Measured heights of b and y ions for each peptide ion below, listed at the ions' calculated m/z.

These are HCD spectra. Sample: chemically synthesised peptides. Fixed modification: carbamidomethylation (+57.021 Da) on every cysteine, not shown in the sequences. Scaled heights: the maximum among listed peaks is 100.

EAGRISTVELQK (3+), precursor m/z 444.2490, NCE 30
147.113: 21 <y1>;
201.087: 1 <b2>;
259.153: 4 <y4++>;
275.171: 25 <y2>;
308.687: 7 <y5++>;
388.255: 42 <y3>;
517.298: 100 <y4>;
565.830: 26 <y10++>;
601.349: 18 <y11++>;
616.366: 44 <y5>;
715.373: 5 <b7>;
717.414: 27 <y6>;
804.446: 8 <y7>;
814.442: 5 <b8>;
943.484: 2 <b9>

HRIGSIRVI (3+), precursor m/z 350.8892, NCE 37
132.102: 29 <y1>;
147.587: 100 <b2++>;
204.129: 6 <b3++>;
231.170: 10 <y2>;
232.640: 16 <b4++>;
276.156: 39 <b5++>;
294.167: 87 <b2>;
332.698: 13 <b6++>;
387.271: 94 <y3>;
407.251: 3 <b3>;
410.749: 10 <b7++>;
457.301: 39 <y8++>;
464.273: 16 <b4>;
500.355: 39 <y4>;
551.305: 45 <b5>;
587.388: 35 <y5>;
644.409: 74 <y6>;
664.389: 16 <b6>;
757.493: 19 <y7>

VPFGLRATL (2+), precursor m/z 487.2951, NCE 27
132.102: 2 <y1>;
197.128: 8 <b2>;
344.197: 1 <b3>;
389.235: 3 <y7++>;
421.748: 1 <b8++>;
437.761: 100 <y8++>;
460.288: 2 <y4>;
573.372: 2 <y5>;
630.393: 24 <y6>;
777.462: 37 <y7>;
874.515: 14 <y8>

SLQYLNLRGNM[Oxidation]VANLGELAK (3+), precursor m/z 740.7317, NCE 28
147.113: 5 <y1>;
201.123: 27 <b2>;
218.150: 10 <y2>;
329.182: 23 <b3>;
331.234: 7 <y3>;
492.245: 11 <b4>;
517.298: 9 <y5>;
580.315: 1 <b10++>;
605.329: 1 <b5>;
630.382: 4 <y6>;
653.832: 4 <b11++>;
694.869: 14 <y13++>;
744.425: 12 <y7>;
751.411: 10 <y14++>;
808.433: 46 <y15++>;
815.462: 19 <y8>;
864.975: 60 <y16++>;
946.507: 100 <y17++>;
1002.023: 18 <b18++>;
1010.536: 47 <y18++>;
1232.630: 1 <y12>

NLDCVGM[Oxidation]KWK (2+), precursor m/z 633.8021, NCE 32
147.113: 26 <y1>;
228.134: 84 <b2>;
333.192: 33 <y2>;
343.161: 30 <b3>;
461.287: 17 <y3>;
462.725: 22 <y7++>;
503.192: 12 <b4>;
520.239: 38 <y8++>;
560.749: 1 <b9++>;
576.781: 31 <y9++>;
608.323: 5 <y4>;
659.282: 3 <b6>;
665.344: 69 <y5>;
764.412: 28 <y6>;
806.317: 2 <b7>;
924.443: 45 <y7>;
934.412: 4 <b8>;
1039.470: 100 <y8>;
1120.491: 5 <b9>;
1152.554: 3 <y9>

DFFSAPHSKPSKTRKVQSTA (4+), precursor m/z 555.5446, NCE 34
191.103: 15 <y2>;
263.103: 53 <b2>;
278.135: 3 <y3>;
406.193: 2 <y4>;
410.171: 3 <b3>;
505.262: 2 <y5>;
518.962: 24 <y14+++>;
551.313: 100 <y15+++>;
574.992: 24 <y16+++>;
601.846: 18 <y11++>;
604.003: 60 <y17+++>;
633.357: 2 <y6>;
648.015: 3 <b17+++>;
653.025: 87 <y18+++>;
665.894: 6 <y12++>;
709.410: 21 <y13++>;
777.939: 13 <y14++>;
826.466: 27 <y15++>;
861.984: 7 <y16++>;
890.505: 2 <y8>;
905.500: 5 <y17++>;
1202.685: 3 <y11>

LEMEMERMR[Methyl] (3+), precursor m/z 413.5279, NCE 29
189.135: 12 <y1>;
238.642: 7 <y3++>;
243.134: 9 <b2>;
320.175: 2 <y2>;
368.683: 12 <y5++>;
433.205: 12 <y6++>;
498.725: 100 <y7++>;
563.246: 83 <y8++>

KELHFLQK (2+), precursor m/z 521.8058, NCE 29
147.113: 100 <y1>;
258.145: 56 <b2>;
275.171: 26 <y2>;
336.695: 6 <y5++>;
371.229: 24 <b3>;
384.724: 12 <b6++>;
388.255: 32 <y3>;
393.237: 24 <y6++>;
448.753: 50 <b7++>;
457.758: 12 <y7++>;
508.288: 35 <b4>;
535.324: 59 <y4>;
655.356: 32 <b5>;
672.383: 59 <y5>;
768.440: 65 <b6>;
785.467: 91 <y6>;
896.499: 65 <b7>;
914.509: 100 <y7>

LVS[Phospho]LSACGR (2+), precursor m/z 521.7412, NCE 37
175.119: 14 <y1>;
213.160: 16 <b2>;
232.140: 8 <y2>;
380.158: 7 <b3>;
392.171: 17 <y3>;
463.208: 29 <y4>;
550.240: 100 <y5>;
663.324: 39 <y6>;
830.323: 11 <y7>